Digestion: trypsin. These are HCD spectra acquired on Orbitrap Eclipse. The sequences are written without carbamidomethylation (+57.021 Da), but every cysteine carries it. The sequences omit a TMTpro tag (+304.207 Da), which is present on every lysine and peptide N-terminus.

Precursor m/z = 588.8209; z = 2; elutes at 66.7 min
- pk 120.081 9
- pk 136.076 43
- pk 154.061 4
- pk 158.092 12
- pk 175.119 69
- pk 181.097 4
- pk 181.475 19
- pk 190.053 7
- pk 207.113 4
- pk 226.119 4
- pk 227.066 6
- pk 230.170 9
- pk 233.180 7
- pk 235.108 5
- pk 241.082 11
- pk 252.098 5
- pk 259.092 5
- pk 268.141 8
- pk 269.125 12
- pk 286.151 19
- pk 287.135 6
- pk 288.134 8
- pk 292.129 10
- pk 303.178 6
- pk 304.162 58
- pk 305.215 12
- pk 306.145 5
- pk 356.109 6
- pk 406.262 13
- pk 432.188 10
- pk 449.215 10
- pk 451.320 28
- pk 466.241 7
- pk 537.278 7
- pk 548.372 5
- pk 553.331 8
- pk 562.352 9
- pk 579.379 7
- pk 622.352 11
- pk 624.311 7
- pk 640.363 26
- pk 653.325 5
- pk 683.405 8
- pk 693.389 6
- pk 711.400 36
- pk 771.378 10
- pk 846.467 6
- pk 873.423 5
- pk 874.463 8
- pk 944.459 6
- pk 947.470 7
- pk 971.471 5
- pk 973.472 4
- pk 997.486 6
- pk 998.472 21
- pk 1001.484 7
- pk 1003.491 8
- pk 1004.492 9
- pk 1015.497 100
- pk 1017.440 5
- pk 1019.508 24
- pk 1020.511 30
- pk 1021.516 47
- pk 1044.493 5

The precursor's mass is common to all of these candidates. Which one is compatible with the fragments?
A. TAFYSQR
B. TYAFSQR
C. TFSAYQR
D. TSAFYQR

C
Matched b and y ions stand at 5 for A, 7 for B, 11 for C and 7 for D.

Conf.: 99%
Labelled peaks: 120.08 -> imm F | 136.08 -> imm Y | 158.09 -> y1-NH3 | 175.12 -> y1 | 286.15 -> y2-NH3 | 288.13 -> int(FSA-H2O) | 303.18 -> y2 | 305.22 -> cleaved tag | 306.15 -> int(FSA) | 406.26 -> b1 | 449.22 -> y3-NH3 | 466.24 -> y3 | 537.28 -> y4 | 553.33 -> b2 | 622.35 -> b3-H2O | 624.31 -> y5 | 640.36 -> b3 | 683.41 -> a4 | 693.39 -> b4-H2O | 711.40 -> b4 | 771.38 -> y6 | 846.47 -> a5 | 874.46 -> b5